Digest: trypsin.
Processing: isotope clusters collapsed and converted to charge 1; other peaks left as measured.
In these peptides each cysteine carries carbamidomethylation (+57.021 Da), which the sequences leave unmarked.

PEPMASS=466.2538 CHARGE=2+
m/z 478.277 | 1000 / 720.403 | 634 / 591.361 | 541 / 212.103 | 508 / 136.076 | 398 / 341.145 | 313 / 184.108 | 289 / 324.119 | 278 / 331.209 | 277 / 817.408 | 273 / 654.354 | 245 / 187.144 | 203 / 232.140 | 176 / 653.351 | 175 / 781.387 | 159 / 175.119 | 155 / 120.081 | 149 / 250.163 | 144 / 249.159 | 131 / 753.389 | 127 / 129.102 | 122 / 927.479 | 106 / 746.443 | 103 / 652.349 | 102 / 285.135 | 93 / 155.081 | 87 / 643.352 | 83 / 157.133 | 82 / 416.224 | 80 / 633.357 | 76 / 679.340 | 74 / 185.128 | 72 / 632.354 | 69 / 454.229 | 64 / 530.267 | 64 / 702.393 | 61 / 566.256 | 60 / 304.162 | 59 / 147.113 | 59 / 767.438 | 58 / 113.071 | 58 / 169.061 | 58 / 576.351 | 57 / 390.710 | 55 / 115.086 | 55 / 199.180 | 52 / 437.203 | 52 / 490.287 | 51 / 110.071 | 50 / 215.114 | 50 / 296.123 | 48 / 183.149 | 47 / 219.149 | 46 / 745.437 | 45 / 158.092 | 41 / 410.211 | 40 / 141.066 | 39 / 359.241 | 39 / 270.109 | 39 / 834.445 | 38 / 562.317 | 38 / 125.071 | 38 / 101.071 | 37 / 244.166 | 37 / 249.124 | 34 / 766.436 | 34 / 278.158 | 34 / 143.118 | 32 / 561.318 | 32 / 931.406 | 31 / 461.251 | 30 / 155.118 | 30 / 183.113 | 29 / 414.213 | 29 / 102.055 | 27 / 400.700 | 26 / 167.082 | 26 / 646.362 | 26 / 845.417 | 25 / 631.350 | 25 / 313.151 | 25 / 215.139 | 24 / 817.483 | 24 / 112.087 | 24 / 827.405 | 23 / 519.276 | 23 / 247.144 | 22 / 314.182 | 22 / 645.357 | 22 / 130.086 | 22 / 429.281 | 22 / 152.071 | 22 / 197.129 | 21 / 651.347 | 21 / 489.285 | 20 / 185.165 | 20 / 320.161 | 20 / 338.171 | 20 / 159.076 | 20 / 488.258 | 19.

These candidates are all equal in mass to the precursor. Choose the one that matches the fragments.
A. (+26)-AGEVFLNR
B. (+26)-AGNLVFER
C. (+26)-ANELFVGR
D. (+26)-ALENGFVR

The answer is C. Matches among the b and y ions: 5 for A, 4 for B, 10 for C and 4 for D.

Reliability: 0.85
Matched peaks:
  102.055 Imm-E
  112.087 Imm-R-NH3
  120.081 Imm-F
  158.092 y1-NH3
  175.119 y1
  184.108 a2
  212.103 b2
  215.114 y2-NH3
  219.149 int(FV-CO)
  232.140 y2
  247.144 int(FV)
  313.151 a3
  314.182 y3-NH3
  324.119 b3-NH3
  331.209 y3
  341.145 b3
  437.203 b4-NH3
  454.229 b4
  461.251 y4-NH3
  478.277 y4
  591.361 y5
  702.393 y6-H2O
  720.403 y6
  834.445 y7